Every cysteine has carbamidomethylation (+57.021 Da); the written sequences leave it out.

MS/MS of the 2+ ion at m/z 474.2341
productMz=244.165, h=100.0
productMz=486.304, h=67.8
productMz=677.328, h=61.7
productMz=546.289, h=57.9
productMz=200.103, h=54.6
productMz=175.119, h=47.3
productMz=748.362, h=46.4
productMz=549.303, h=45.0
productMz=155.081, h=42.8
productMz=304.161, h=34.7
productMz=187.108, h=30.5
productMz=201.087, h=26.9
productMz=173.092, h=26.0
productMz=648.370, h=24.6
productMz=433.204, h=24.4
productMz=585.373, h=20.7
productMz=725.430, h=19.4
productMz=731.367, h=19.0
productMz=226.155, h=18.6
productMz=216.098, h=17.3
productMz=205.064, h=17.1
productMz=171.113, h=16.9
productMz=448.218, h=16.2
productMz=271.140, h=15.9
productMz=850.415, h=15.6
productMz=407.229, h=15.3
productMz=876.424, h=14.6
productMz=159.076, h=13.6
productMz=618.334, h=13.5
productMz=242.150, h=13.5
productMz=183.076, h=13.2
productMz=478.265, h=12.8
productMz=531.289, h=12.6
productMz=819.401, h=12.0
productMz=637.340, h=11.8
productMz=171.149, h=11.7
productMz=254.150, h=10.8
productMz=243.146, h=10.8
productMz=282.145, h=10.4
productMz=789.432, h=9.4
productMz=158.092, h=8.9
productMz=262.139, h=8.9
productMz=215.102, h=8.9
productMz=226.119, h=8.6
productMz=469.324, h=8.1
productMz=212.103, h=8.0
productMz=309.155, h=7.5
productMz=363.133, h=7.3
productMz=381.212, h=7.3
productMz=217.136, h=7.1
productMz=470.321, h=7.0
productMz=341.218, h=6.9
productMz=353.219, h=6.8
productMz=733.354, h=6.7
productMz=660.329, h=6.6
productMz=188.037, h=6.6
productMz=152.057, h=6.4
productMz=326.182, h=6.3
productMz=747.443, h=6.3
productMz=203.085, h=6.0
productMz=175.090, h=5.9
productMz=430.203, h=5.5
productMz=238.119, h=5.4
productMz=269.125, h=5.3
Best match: AGAAMLEER, probability 0.99
Modified residues: none
Precursor mass error: -0.6 ppm
Bonds covered: 8 of 8
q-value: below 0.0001
Protein's organism: Ruegeria pomeroyi
Observed mass: 946.454 Da
What each peak is: 158.092 y1-NH3, 175.119 y1, 200.103 b3, 243.146 a4, 271.140 b4, 304.161 y2, 430.203 y8-NH3++, 433.204 y3, 546.289 y4, 677.328 y5, 748.362 y6, 819.401 y7, 876.424 y8
Apparently also in the isolation window: EAVVAAYPK (2+, m/z 474.26): 201.087 b2, 244.165 y2, 407.229 y3, 478.265 y4, 549.303 y5, 648.370 y6, 747.443 y7

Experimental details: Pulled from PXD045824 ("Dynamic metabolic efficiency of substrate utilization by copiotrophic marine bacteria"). The study's record names Alteromonas macleodii and Ruegeria pomeroyi DSS-3. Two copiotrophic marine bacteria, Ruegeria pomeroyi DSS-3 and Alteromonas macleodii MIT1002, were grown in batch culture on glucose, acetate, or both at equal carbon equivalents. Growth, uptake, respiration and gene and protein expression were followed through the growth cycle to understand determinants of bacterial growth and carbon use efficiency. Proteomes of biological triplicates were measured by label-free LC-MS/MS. Experimental condition: strain: DSS-3; material: cells; medium: glucose + acetate. Digestion was done with trypsin. The instrument was Orbitrap Fusion.